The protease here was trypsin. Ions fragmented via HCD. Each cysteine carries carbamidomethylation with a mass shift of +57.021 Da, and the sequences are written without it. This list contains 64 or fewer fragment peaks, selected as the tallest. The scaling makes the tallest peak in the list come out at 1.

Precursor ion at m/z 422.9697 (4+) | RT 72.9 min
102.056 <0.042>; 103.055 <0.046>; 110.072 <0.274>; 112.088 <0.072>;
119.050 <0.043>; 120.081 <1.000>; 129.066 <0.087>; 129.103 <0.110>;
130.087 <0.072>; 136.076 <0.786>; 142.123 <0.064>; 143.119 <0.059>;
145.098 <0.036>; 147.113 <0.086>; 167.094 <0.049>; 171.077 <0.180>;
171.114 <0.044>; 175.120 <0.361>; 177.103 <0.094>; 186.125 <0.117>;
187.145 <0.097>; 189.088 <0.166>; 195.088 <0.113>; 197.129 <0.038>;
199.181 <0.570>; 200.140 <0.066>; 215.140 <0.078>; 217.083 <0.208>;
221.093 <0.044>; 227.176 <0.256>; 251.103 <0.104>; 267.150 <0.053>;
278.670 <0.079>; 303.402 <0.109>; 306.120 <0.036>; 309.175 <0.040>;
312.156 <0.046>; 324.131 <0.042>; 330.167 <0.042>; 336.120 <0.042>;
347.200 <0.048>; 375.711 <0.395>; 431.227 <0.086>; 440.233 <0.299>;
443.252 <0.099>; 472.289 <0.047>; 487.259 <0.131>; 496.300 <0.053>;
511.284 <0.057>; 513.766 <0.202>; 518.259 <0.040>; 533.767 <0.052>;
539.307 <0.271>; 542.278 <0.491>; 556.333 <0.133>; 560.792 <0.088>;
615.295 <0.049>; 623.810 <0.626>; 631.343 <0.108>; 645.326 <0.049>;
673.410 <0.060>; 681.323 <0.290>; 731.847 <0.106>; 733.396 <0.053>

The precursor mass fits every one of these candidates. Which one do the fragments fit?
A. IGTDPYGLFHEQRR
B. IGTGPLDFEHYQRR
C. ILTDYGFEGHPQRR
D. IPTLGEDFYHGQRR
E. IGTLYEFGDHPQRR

Candidate C. b and y ions that find a matching peak: 2 for A, 3 for B, 13 for C, 1 for D and 5 for E.

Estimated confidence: secure
Assigned peaks:
  102.06 imm(E)
  110.07 imm(H)
  112.09 imm(R-NH3)
  120.08 imm(F)
  136.08 imm(Y)
  167.09 internal-GH-CO
  175.12 y1
  187.15 internal-LT-CO
  189.09 internal-TD-CO
  195.09 internal-GH
  197.13 internal-LT-H2O
  199.18 a2
  215.14 internal-LT
  217.08 internal-TD
  221.09 internal-YG
  227.18 b2
  278.67 y4++
  306.12 internal-EGH-H2O
  312.16 internal-LTD-H2O
  324.13 internal-EGH
  330.17 internal-LTD
  336.12 internal-DYG
  347.20 y5++
  375.71 y6++
  431.23 y7-H2O++
  440.23 y7++
  443.25 b4
  513.77 y8++
  533.77 y9-NH3++
  539.31 y4-NH3
  542.28 y9++
  556.33 y4
  615.30 y10-NH3++
  623.81 y10++
  645.33 b6-H2O
  681.32 y11++
  731.85 y12++